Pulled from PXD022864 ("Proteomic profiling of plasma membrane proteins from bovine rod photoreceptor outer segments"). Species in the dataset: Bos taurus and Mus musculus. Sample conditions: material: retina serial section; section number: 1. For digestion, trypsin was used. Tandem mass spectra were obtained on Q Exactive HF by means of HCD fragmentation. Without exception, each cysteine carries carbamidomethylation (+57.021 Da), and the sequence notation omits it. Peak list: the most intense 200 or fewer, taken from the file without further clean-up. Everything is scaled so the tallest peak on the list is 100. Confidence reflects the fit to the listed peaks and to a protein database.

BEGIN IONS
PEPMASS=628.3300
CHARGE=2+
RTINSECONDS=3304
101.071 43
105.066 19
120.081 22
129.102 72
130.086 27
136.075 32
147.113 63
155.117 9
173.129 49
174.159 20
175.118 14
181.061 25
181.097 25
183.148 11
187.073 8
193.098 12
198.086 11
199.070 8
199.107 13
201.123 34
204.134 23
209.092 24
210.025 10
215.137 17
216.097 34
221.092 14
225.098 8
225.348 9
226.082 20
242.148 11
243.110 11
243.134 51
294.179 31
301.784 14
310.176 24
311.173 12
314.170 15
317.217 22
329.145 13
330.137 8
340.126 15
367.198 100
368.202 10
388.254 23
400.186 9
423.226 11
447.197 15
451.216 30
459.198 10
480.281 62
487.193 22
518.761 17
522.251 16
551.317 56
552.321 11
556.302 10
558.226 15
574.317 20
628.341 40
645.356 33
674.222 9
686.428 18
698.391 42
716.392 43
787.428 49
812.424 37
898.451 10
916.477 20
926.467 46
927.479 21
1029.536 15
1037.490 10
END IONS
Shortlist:
* EPLEAAAGEALGK [very high, 99%]
Modifications: none
Monoisotopic mass: 1254.6456 Da
Mass error: -0.1 ppm
Share of listed intensity explained: 30%
Bond coverage: 9 of 12
Protein: Retinol dehydrogenase (Rdh8, D3Z6W3)
Location: 46-58
Taxon: Mus musculus
Order not shown by the fragments: E1-L3, G8-E9
Fragment annotation: y1-H2O 129.102; y1-NH3 130.086; y1 147.113; a2 199.107; y2 204.134; b2-H2O 209.092; int. ALG 242.148; int. LEA 314.170; y3 317.217; int. AAGE 329.145; y4 388.254; b4-H2O 451.216; b5-H2O 522.251; y6-H2O 556.302; y6 574.317; y7 645.356; y8 716.392; y9 787.428; y10 916.477